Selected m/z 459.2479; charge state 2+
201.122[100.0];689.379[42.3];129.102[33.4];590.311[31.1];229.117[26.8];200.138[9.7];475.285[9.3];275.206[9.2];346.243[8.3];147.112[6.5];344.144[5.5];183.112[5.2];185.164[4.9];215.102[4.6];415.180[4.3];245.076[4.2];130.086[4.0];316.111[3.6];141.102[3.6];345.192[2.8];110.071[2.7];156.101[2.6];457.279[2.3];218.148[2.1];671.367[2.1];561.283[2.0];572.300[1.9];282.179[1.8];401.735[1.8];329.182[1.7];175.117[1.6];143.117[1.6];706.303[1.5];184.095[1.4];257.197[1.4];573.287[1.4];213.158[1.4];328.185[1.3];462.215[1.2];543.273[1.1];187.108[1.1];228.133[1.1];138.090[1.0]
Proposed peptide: DLVDEAKK
Confidence in the match: almost certain, 99%
Modifications: none
Explained intensity: 91%
Protein match: Kelch-like protein 12 (KLHL12, Q53G59)
Position in protein: 250-257
Species: Homo sapiens
Measured neutral mass: 916.481 Da
Stretches of unproven order: none
Ion assignments:
201.122[100.0] a2;689.379[42.3] y6;129.102[33.4] y1-H2O;590.311[31.1] y5;229.117[26.8] b2;200.138[9.7] internal AK;475.285[9.3] y4;275.206[9.2] y2;346.243[8.3] y3;147.112[6.5] y1;344.144[5.5] internal VDE;183.112[5.2] ?;185.164[4.9] internal LV-CO;215.102[4.6] internal VD;415.180[4.3] internal VDEA;245.076[4.2] internal DE;130.086[4.0] y1-NH3;316.111[3.6] internal DEA;141.102[3.6] ?;345.192[2.8] y6^2;110.071[2.7] ?;156.101[2.6] ?;457.279[2.3] y4-H2O;218.148[2.1] ?;671.367[2.1] y6-H2O;561.283[2.0] ?;572.300[1.9] y5-H2O;282.179[1.8] ?;401.735[1.8] y7^2;329.182[1.7] internal EAK;175.117[1.6] ?;143.117[1.6] ?;706.303[1.5] ?;184.095[1.4] ?;257.197[1.4] y2-H2O;573.287[1.4] y5-NH3;213.158[1.4] internal LV;328.185[1.3] b3;462.215[1.2] ?;543.273[1.1] ?;187.108[1.1] internal VD-CO;228.133[1.1] ?;138.090[1.0] ?

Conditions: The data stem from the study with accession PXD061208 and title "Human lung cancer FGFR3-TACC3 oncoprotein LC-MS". Organism(s): Homo sapiens. Sample details: strain: A549; material: cell lysate immunoprecipitate; extract: anti-FLAG immunoprecipitation. Peptides were generated by digestion with trypsin. How were the spectra acquired? On Orbitrap Exploris 480, using HCD.